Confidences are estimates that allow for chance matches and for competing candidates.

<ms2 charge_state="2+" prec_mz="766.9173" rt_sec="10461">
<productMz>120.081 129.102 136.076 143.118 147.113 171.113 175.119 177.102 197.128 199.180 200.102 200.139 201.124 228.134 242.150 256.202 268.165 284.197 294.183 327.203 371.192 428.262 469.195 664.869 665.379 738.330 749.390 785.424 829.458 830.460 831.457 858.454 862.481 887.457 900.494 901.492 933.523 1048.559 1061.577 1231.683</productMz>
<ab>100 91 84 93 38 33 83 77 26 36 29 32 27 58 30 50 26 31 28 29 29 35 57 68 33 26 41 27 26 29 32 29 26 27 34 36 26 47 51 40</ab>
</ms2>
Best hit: (+57.02)-FPGLGAALAQQQFK
Est. probability: 80%
Precursor neutral mass: 1531.820 Da
Fragment assignments: {"120.081": "immonium F", "129.102": "y1-H2O", "177.102": "a1", "664.869": "y13^2", "228.134": "int GLG", "1061.577": "y10", "749.390": "y6", "1231.683": "y12", "147.113": "y1", "242.150": "int LGA", "200.102": "int GAA", "327.203": "int AALA", "294.183": "y2", "933.523": "y8", "268.165": "int PGL", "862.481": "y7"}

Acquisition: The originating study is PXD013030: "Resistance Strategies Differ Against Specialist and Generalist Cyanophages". Experimental condition: organism: Synechococcus; treatment: cyanophage infection. Protein cleavage by trypsin. MS2 spectra: HCD, acquired on Q Exactive.